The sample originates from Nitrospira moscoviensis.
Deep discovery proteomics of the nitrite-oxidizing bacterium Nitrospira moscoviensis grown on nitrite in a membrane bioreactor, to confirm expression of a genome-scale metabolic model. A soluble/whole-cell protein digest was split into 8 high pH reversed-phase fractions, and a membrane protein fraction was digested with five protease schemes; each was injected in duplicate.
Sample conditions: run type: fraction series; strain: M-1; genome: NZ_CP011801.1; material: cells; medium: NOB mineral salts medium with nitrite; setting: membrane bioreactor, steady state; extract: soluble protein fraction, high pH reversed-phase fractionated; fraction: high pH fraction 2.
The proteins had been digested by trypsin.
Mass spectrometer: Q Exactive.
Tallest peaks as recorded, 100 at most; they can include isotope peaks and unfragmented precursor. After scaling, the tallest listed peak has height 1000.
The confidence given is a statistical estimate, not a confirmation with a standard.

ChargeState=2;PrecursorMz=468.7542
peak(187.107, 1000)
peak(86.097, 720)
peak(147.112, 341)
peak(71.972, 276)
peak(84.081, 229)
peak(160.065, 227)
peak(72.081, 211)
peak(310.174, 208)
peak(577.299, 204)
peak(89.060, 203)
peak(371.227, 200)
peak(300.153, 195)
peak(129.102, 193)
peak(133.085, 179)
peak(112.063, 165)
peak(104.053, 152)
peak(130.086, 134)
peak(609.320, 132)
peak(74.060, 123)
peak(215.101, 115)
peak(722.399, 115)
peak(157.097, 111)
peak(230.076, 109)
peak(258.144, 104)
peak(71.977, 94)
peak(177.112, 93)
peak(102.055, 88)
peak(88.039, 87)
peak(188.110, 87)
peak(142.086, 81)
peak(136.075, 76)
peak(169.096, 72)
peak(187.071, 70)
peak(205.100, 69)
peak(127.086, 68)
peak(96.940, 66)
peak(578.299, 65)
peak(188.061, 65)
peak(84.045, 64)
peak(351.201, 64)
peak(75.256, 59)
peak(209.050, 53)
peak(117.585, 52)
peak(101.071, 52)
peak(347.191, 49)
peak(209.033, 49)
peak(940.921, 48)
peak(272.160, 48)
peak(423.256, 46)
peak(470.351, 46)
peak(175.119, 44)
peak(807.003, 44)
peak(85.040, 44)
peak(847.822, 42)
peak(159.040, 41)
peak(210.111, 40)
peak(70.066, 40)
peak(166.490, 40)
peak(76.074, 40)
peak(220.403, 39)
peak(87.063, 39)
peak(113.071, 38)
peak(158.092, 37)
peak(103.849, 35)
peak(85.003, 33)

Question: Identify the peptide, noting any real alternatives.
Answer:
#1 DVLGEIYK (confidence 0.99)

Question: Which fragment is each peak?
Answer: a2 (187.107); imm. L/I (86.097); y1 (147.112); imm. K-NH3 (84.081); imm. V (72.081); y2 (310.174); internal LGE (300.153); y1-H2O (129.102); y1-NH3 (130.086); y5 (609.320); b2 (215.101); y6 (722.399); imm. E (102.055); a1 (88.039); a2 isotope (188.110); imm. Y (136.075); internal GE (187.071); imm. E-H2O (84.045); y3 (423.256)

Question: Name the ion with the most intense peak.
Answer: What appears at m/z 187.107 is a2, namely the first 2 residues (DV), charge 1+, minus CO.

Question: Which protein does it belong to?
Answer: Putative Oligoendopeptidase F (NITMOv2_3603, A0A0K2GGB6), residues 235 to 242.

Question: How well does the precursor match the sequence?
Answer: The error is -2.7 ppm relative to the theoretical m/z of 468.7555.